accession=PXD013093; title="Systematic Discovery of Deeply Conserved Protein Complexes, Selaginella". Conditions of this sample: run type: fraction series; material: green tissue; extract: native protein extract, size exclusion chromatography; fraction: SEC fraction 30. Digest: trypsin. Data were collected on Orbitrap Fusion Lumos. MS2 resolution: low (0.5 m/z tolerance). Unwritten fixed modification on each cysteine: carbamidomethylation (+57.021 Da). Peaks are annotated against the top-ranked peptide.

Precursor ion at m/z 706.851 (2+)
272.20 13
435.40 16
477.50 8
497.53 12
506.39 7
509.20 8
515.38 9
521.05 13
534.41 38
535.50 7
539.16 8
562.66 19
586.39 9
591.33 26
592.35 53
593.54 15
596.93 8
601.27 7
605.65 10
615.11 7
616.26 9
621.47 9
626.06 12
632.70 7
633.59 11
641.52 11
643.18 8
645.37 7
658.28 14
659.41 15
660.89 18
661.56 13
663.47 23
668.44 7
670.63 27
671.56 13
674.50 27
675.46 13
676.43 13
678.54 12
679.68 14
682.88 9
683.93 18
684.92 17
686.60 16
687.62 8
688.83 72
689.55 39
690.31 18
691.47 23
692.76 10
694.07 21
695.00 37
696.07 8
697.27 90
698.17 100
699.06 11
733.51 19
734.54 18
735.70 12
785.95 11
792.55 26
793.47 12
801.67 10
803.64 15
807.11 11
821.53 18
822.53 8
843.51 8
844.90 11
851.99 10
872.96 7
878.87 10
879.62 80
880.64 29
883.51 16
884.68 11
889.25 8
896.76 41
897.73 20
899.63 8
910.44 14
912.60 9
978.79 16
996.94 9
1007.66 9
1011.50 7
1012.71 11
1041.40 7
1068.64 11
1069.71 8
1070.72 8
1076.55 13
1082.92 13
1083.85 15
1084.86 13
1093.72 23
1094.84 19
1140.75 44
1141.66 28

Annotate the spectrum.
698.17 -> precursor-H2O++; 879.62 -> y(9)+; 592.35 -> y(6)+; 534.41 -> b(5)+; 880.64 -> y(9)+ 13C; 674.50 -> y(7)-NH3+; 792.55 -> y(8)+; 1093.72 -> y(11)+; 691.47 -> y(7)+; 1094.84 -> y(11)+ 13C; 821.53 -> b(8)+; 435.40 -> b(4)+; 593.54 -> y(6)+ 13C; 675.46 -> y(7)-NH3+ 13C; 793.47 -> y(8)+ 13C; 621.47 -> b(6)+; 1007.66 -> b(10)+; 477.50 -> y(5)+; 596.93 -> y(12)++; 822.53 -> b(8)+ 13C; 535.50 -> b(5)+ 13C; 506.39 -> a(5)+

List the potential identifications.
1. GYVDVSTVDAGTTK - very high

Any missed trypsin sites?
There are none.

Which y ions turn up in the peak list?
y5, y6, y7, y8, y9, y11 and y12.

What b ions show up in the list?
b4, b5, b6, b8 and b10.